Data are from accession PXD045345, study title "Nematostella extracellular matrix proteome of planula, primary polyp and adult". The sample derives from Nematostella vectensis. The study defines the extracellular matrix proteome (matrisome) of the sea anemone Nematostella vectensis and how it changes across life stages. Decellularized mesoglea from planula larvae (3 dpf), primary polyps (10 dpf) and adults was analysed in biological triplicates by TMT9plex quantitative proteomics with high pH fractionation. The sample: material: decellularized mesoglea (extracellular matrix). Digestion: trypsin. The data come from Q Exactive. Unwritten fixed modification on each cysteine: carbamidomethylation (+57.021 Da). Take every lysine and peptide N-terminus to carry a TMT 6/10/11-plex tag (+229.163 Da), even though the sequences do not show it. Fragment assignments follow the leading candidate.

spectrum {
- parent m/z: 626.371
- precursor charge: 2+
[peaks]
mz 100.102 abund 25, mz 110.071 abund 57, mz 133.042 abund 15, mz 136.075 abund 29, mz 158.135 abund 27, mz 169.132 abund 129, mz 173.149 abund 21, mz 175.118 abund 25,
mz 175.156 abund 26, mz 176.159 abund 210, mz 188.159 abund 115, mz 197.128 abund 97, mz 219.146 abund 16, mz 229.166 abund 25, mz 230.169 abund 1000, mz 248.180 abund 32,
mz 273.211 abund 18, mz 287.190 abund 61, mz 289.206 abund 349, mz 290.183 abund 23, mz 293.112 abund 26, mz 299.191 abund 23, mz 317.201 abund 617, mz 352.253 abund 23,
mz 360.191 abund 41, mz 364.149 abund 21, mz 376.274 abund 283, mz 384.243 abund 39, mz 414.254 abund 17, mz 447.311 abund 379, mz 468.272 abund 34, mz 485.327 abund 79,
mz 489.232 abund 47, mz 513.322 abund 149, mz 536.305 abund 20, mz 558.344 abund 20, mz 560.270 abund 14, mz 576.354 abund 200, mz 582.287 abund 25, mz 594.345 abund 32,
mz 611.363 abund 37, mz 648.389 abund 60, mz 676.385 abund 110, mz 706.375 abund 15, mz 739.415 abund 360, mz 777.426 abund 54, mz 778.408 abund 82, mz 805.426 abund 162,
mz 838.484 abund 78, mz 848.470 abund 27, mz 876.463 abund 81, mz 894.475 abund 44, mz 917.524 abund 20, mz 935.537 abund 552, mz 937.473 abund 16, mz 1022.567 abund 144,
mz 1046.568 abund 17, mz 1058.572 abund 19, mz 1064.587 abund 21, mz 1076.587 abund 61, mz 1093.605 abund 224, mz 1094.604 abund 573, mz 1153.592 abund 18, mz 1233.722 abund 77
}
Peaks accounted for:
m/z 376.274: y1
m/z 447.311: y2
m/z 576.354: y3
m/z 739.415: y4
m/z 838.484: y5
m/z 935.537: y6
m/z 468.272: y6++
m/z 317.201: b1
m/z 414.254: b2
m/z 513.322: b3
m/z 676.385: b4
m/z 805.426: b5
m/z 876.463: b6
m/z 558.344: y3-H2O
m/z 917.524: y6-H2O
m/z 289.206: a1
m/z 485.327: a3
m/z 648.389: a4
m/z 777.426: a5
m/z 848.470: a6
m/z 169.132: internal PV-CO
m/z 197.128: internal PV
m/z 293.112: internal YE
m/z 360.191: internal PVY
m/z 364.149: internal YEA
m/z 489.232: internal PVYE
m/z 560.270: internal PVYEA
m/z 136.075: immonium Y
m/z 230.169: intact tag
Peptide call: SPVYEAK
Confidence: near certain, 99%
Close rivals: none close
Calculated mass: 1250.7276 Da
Share of listed intensity explained: 69%
Bond coverage: 6 of 6
Protein match: Cytosolic purine 5'-nucleotidase (NEMVEDRAFT_v1g179376, A7RLG5)
Taxon: Nematostella vectensis
Neutral mass: 1250.727 Da
Order not fixed by the main ion series: none